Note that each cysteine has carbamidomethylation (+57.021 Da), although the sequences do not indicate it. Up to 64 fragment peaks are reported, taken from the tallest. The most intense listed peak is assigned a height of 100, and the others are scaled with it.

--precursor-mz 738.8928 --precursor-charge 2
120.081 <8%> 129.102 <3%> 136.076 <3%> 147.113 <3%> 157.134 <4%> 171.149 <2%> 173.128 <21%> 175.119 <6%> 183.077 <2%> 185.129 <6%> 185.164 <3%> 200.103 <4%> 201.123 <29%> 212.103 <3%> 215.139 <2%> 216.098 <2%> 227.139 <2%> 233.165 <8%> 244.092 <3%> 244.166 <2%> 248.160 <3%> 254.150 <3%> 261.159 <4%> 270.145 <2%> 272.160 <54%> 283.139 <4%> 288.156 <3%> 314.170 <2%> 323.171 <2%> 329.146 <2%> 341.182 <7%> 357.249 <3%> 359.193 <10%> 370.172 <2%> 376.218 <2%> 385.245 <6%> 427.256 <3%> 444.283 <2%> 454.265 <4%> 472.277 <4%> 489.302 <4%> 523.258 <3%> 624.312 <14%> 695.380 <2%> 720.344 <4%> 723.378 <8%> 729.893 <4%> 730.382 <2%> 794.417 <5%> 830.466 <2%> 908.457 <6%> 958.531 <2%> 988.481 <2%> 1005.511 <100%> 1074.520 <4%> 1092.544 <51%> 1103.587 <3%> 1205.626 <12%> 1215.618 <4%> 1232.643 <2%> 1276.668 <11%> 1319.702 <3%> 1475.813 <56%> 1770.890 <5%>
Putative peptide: SIALSPNAVTYANR 99%
Formula: C64H105N19O21 | Monoisotopic mass: 1475.7732 Da | Explained intensity: 69% | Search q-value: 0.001 | Measured neutral mass: 1475.771 Da | Order not shown by the fragments: Y11-N13
Marked peaks:
1005.511	y9
272.160	b3
1092.544	y10
201.123	b2
173.128	a2
624.312	y5
1205.626	y11
1276.668	y12
723.378	y6
185.129	internal-IA
908.457	y8
385.245	b4
175.119	y1
794.417	y7
454.265	b5-H2O
283.139	internal-PNA
157.134	internal-IA-CO
472.277	b5
729.893	parent-H2O(2+)
357.249	a4
254.150	b3-H2O
523.258	y4
212.103	internal-PN
136.076	immonium Y
444.283	a5
988.481	y9-NH3
730.382	parent-NH3(2+)
244.166	a3
695.380	y13(2+)
370.172	internal-SPNA

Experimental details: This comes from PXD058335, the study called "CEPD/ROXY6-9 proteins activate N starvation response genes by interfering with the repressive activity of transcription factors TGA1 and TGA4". The sample was obtained from Arabidopsis thaliana. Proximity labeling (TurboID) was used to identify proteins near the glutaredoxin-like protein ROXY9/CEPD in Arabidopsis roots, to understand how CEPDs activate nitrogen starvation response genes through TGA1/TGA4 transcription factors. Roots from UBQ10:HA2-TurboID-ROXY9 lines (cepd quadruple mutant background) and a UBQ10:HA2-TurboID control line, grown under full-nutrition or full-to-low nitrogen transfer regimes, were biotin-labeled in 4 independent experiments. Sample details: strain: Col-0; material: root; treatment: biotin 150 µM, 1 h; extract: streptavidin pull-down of biotinylated proteins. Protease for the digest: trypsin. Instrument of acquisition: Q Exactive HF. Fragment peaks have been charge-reduced to 1+ wherever their charge could be determined.